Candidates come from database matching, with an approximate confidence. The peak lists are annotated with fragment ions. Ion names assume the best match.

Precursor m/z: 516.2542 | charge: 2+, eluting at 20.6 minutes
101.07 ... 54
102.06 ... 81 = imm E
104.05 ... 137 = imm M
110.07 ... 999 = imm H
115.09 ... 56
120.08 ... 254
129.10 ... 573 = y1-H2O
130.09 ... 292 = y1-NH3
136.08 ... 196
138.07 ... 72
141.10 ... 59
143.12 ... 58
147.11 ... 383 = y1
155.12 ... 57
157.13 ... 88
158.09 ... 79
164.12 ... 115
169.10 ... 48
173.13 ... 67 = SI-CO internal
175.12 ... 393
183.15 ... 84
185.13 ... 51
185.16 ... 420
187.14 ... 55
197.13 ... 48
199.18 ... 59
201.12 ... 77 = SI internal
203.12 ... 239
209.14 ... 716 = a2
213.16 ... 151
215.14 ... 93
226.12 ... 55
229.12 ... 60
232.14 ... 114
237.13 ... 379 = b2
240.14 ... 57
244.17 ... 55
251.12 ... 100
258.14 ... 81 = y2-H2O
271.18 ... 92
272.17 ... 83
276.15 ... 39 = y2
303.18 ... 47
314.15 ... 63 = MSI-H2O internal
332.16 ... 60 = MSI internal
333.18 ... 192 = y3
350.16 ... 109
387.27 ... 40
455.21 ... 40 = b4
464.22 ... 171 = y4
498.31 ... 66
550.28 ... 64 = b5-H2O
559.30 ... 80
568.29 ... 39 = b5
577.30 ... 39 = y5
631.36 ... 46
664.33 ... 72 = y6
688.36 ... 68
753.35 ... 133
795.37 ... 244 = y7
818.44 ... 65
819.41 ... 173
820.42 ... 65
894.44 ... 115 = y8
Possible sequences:
- HVMSIMGEK [very strong]
PTMs: none; Molecular formula: C43H74N12O13S2; Calculated monoisotopic mass: 1030.4940 Da; Intensity explained: 54%; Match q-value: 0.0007

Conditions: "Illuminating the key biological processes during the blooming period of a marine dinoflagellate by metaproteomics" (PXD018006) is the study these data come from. Biological source: Prorocentrum donghaiense. Metaproteomic comparison of field-collected cells of the bloom-forming marine dinoflagellate Prorocentrum donghaiense at non-bloom, mid-bloom and late-bloom stages, asking how high biomass growth is sustained under low CO2 and inorganic nutrients. The deposited runs appear to be high-pH fractions of peptide samples. Proteins were cut into peptides with trypsin. Mass spectrometer Q Exactive HF, fragmentation HCD.